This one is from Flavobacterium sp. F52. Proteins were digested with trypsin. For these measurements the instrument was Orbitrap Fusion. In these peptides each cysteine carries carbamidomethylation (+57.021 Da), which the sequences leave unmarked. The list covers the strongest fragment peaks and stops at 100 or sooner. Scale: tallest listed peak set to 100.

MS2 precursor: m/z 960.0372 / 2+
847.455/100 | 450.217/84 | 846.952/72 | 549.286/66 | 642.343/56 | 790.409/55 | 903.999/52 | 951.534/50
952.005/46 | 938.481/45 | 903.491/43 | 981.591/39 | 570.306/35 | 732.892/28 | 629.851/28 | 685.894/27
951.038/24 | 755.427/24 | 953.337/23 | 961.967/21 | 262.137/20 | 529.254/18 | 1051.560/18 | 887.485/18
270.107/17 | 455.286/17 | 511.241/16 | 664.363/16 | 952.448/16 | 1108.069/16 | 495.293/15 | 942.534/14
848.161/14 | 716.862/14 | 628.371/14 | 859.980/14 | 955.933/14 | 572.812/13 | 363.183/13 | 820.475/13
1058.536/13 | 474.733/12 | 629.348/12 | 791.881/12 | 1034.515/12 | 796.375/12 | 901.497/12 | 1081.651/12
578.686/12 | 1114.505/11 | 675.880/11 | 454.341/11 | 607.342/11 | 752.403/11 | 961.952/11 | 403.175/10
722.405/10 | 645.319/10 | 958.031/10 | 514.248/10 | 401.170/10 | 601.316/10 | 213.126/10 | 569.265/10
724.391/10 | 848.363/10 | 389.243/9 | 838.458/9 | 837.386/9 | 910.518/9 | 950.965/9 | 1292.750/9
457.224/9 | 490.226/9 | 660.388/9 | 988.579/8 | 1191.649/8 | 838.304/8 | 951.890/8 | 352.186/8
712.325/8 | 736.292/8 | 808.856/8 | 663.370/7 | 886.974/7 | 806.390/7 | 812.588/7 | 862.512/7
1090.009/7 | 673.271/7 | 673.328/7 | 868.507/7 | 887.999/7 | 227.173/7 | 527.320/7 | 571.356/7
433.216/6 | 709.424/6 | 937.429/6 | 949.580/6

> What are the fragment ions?
262.137 -> y2; 363.183 -> y3; 450.217 -> y4; 549.286 -> y5; 938.481 -> y8; 1051.560 -> y9; 1292.750 -> y11; 732.892 -> y13^2+; 790.409 -> y14^2+; 846.952 -> y15^2+; 903.491 -> y16^2+; 227.173 -> b2; 455.286 -> b4; 570.306 -> b5; 755.427 -> b7; 868.507 -> b8; 981.591 -> b9; 629.348 -> b11^2+; 685.894 -> b12^2+; 886.974 -> b16^2+; 1034.515 -> y9-NH3; 724.391 -> y13-NH3^2+; 820.475 -> b15-H2O^2+; 951.038 -> precursor-H2O^2+; 951.534 -> precursor-NH3^2+; 457.224 -> internal LLDD; 847.455 -> y15^2+ iso1; 903.999 -> y16^2+ iso1

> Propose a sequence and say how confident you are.
ILLDDGKLIFEIVSTDK
How sure: 0.99
Could also be: none in contention

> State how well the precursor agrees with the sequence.
m/z (calc) = 960.0404; error = -3.4 ppm.